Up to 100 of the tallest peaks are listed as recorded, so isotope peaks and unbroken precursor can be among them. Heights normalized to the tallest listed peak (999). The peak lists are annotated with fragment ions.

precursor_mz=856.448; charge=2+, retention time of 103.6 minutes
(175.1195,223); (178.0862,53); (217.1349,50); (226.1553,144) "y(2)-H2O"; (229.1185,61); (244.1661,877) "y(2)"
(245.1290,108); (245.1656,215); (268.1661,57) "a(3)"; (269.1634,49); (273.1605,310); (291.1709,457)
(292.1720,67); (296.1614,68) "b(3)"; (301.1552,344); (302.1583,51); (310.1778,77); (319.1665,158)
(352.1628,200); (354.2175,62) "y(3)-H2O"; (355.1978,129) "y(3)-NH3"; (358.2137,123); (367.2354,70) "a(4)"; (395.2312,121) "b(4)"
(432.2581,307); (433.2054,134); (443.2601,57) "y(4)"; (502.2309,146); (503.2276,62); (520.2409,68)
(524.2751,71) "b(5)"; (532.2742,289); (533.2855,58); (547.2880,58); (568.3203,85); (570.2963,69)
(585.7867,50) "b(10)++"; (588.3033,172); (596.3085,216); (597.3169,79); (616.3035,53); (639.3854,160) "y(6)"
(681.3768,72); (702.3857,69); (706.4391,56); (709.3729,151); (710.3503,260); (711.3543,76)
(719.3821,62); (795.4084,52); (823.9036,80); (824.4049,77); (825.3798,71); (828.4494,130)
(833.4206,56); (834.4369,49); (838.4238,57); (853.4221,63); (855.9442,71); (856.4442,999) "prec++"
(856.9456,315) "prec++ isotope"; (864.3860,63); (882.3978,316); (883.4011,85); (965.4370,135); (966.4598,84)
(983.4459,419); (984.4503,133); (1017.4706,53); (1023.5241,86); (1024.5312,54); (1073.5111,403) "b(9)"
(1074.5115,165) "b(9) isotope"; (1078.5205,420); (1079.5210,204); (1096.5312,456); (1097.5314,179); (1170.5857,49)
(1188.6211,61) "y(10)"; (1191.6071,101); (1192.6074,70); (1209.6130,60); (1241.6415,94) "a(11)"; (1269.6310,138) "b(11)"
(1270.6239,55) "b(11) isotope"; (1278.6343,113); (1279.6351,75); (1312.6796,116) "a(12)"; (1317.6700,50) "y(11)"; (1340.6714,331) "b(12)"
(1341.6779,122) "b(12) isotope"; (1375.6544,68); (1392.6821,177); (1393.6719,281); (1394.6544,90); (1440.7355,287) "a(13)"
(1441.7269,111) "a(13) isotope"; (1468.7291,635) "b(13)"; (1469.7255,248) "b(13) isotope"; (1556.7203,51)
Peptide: (pyro)-QAIVEFMRDPVAQPK - 0.99
PTMs: cyclisation to pyroglutamate on the N-terminus
Formula: C77H122N20O22S
Theoretical neutral mass: 1710.8763 Da
Matched intensity: 38%
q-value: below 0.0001

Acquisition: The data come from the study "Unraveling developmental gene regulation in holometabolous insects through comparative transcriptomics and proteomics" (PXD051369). The sample was taken from Bombyx mori. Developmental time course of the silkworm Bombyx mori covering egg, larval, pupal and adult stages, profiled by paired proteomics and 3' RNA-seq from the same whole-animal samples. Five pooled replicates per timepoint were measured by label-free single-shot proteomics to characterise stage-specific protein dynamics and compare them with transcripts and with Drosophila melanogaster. Cryo-milled whole animals lysed in LDS/DTT, short NuPAGE gel run, in-gel trypsin digestion, C18 StageTips; 50 cm C18 nanoLC, Orbitrap Exploris 480, positive mode, top-20 DDA; MaxQuant LFQ. Sample conditions: material: whole animal; time: pupa, day 3 post-pupation; stage: pupa. Proteins were cut into peptides with trypsin. Fragment spectra were generated by HCD and measured on Orbitrap Exploris 480.